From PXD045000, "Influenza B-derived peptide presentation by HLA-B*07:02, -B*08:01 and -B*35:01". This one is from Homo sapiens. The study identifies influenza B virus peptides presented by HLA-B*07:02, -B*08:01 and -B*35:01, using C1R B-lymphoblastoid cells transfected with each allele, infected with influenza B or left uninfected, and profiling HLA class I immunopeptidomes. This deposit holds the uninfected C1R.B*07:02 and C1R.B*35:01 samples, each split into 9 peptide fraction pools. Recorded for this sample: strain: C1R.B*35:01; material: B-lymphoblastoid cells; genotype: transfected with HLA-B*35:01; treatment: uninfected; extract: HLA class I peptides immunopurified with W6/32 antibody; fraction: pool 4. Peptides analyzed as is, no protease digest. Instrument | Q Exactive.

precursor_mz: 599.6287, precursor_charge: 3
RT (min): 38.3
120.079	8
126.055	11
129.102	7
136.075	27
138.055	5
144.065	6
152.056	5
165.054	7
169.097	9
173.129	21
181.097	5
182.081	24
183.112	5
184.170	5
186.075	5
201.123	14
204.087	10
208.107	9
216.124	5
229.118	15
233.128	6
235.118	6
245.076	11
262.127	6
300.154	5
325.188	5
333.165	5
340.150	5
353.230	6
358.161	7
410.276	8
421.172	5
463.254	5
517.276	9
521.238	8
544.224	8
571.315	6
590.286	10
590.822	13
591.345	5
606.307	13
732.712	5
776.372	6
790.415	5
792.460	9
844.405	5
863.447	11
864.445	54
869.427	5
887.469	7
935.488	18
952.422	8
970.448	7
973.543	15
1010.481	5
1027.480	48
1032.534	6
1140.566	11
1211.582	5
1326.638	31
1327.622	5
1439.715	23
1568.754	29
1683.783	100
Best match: IDEIDAIGTKRYDSNS
Confidence: 99%
Alternative assignments: none
Modifications: none
Theoretical neutral mass: 1795.8588 Da
Error: +3.0 ppm
Bonds covered: 8 of 15
Protein match: 26S proteasome regulatory subunit 4 (PSMC1, P62191)
Location: 284-299
Taxon: Homo sapiens
Measured neutral mass: 1795.864 Da
Marked peaks:
120.079	8 <?>
126.055	11 <?>
129.102	7 <?>
136.075	27 <imm. Y>
138.055	5 <?>
144.065	6 <?>
152.056	5 <?>
165.054	7 <?>
169.097	9 <?>
173.129	21 <?>
181.097	5 <?>
182.081	24 <?>
183.112	5 <?>
184.170	5 <?>
186.075	5 <?>
201.123	14 <a2>
204.087	10 <?>
208.107	9 <?>
216.124	5 <?>
229.118	15 <b2>
233.128	6 <?>
235.118	6 <?>
245.076	11 <int DE>
262.127	6 <?>
300.154	5 <int IDA>
325.188	5 <?>
333.165	5 <?>
340.150	5 <b3-H2O>
353.230	6 <?>
358.161	7 <b3>
410.276	8 <?>
421.172	5 <?>
463.254	5 <?>
517.276	9 <?>
521.238	8 <?>
544.224	8 <?>
571.315	6 <?>
590.286	10 <?>
590.822	13 <?>
591.345	5 <?>
606.307	13 <y11(2+)>
732.712	5 <?>
776.372	6 <y14-NH3(2+)>
790.415	5 <?>
792.460	9 <?>
844.405	5 <?>
863.447	11 <?>
864.445	54 <?>
869.427	5 <?>
887.469	7 <?>
935.488	18 <?>
952.422	8 <?>
970.448	7 <y8>
973.543	15 <?>
1010.481	5 <?>
1027.480	48 <y9>
1032.534	6 <?>
1140.566	11 <y10>
1211.582	5 <?>
1326.638	31 <y12>
1327.622	5 <?>
1439.715	23 <y13>
1568.754	29 <y14>
1683.783	100 <y15>